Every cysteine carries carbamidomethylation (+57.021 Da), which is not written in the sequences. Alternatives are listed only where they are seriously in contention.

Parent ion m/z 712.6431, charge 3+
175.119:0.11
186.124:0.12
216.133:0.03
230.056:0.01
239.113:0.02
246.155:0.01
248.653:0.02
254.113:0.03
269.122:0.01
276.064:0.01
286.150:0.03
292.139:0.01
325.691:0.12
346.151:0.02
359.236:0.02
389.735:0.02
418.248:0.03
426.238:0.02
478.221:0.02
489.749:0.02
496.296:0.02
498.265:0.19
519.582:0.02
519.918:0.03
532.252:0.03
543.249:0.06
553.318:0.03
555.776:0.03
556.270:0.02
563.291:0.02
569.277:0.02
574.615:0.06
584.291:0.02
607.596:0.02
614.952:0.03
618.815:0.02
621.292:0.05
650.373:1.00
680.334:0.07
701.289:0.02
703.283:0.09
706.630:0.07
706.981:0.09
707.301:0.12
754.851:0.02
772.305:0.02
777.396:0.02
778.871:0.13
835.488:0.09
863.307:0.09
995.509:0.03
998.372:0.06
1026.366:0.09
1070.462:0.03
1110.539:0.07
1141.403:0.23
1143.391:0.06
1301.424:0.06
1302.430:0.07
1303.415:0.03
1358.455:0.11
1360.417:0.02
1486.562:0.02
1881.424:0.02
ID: EREQCCYN[Deamidated]CGKPGHLAR - 99%
PTMs: deamidation on N8
Theoretical neutral mass: 2134.9095 Da
Precursor neutral mass: 2134.907 Da
Stretches of unproven order: E1-R2, E3-Q4
Peak assignments: 650.373 -> y6, 1141.403 -> b8, 498.265 -> y9 2+, 186.124 -> internal GK, 325.691 -> y6 2+, 1358.455 -> b10, 175.119 -> y1, 706.981 -> precursor-NH3 3+, 835.488 -> y8, 703.283 -> b5, 1026.366 -> b7, 863.307 -> b6, 706.630 -> precursor-H2O 3+, 1110.539 -> y10, 1302.430 -> b9 iso1, 998.372 -> a7, 543.249 -> b4, 1301.424 -> b9, 555.776 -> y10 2+, 553.318 -> y5, 995.509 -> y9, 418.248 -> y8 2+, 286.150 -> b2, 1486.562 -> b11, 496.296 -> y4, 248.653 -> y4 2+, 489.749 -> y9-NH3 2+, 346.151 -> internal CGK, 359.236 -> y3, 389.735 -> y7 2+, 276.064 -> internal N[Deamidated]C, 246.155 -> y2, 292.139 -> internal PGH, 269.122 -> b2-NH3

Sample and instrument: The sample material stems from Homo sapiens. The sample: run type: fraction series; strain: MHCC97H; material: cells; health: hepatocellular carcinoma; method: Q Exactive, data-dependent LC-MS/MS; fraction: fraction 19. Fragment ions were generated by HCD.